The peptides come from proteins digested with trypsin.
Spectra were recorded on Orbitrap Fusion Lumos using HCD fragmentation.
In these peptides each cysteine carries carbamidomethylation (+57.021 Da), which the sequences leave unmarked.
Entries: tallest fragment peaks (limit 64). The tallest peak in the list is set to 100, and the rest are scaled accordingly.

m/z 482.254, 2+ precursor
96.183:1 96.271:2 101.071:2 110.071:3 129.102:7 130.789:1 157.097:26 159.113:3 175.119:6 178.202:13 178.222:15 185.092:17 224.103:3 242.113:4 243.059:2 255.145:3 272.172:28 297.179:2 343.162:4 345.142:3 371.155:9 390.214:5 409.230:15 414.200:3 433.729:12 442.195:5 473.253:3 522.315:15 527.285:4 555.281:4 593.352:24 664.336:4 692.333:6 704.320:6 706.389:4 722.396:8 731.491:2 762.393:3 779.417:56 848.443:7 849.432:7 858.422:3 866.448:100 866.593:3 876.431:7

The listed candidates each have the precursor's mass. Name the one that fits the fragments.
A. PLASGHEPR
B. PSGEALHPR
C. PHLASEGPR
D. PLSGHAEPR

Option B. b and y ions matched to peaks: 5 for A, 17 for B, 5 for C and 5 for D.

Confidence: firm
Identified fragments:
866.45  y8
779.42  y7
272.17  y2
157.10  a2
593.35  y5
185.09  b2
522.32  y4
409.23  y3
433.73  y8++
371.16  b4
722.40  y6
848.44  y8-H2O
692.33  b7
175.12  y1
390.21  y7++
442.20  b5
242.11  b3
527.29  a6
343.16  a4
555.28  b6
110.07  immonium H
414.20  a5
224.10  b3-H2O
762.39  y7-NH3
473.25  prec-H2O++
255.15  y2-NH3
345.14  internal-SGEA
297.18  y5++